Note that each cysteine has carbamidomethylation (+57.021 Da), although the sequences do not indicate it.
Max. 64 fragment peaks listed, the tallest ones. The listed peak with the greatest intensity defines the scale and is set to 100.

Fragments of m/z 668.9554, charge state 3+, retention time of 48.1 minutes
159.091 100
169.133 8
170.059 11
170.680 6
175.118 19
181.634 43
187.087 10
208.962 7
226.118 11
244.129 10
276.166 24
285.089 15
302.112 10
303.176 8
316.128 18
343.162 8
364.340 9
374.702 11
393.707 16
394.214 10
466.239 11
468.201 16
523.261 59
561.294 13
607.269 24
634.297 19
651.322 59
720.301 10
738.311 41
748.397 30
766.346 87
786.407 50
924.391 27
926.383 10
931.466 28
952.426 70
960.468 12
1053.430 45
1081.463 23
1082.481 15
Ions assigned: 159.091: Imm-W, 175.118: y1, 226.118: b2-H2O, 244.129: b2, 302.112: internal WD, 303.176: y2, 316.128: internal WE, 466.239: y3, 468.201: y7-NH3++, 523.261: y4, 607.269: b5, 634.297: y5-NH3, 651.322: y5, 720.301: b6-H2O, 738.311: b6, 766.346: y6, 924.391: b7, 952.426: y7, 1053.430: b8, 1081.463: y8
Rank 1: KDSEFMWEWDQGYQR
Probability: 0.99
Molecular formula: C90H121N23O28S
Theoretical neutral mass: 2003.8472 Da
Explained intensity: 67%
Species: Saccharomyces cerevisiae
Measured neutral mass: 2003.844 Da
Order not shown by the fragments: K1-D2, S3-F5
Further peaks fit a co-eluting peptide: YVGIHDFVISSPQGLDTR, charge 3, m/z 668.67; its peaks: 276.166: y2, 561.294: y5, 786.407: y7, 931.466: b8, 960.468: y9

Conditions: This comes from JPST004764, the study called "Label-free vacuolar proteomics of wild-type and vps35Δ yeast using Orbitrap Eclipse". The sample material stems from Saccharomyces cerevisiae. The sample: strain: BY4741; material: isolated vacuoles; genotype: vps35 deletion; time: stationary phase. The enzyme used for digestion was trypsin. Acquired on Orbitrap Eclipse with HCD.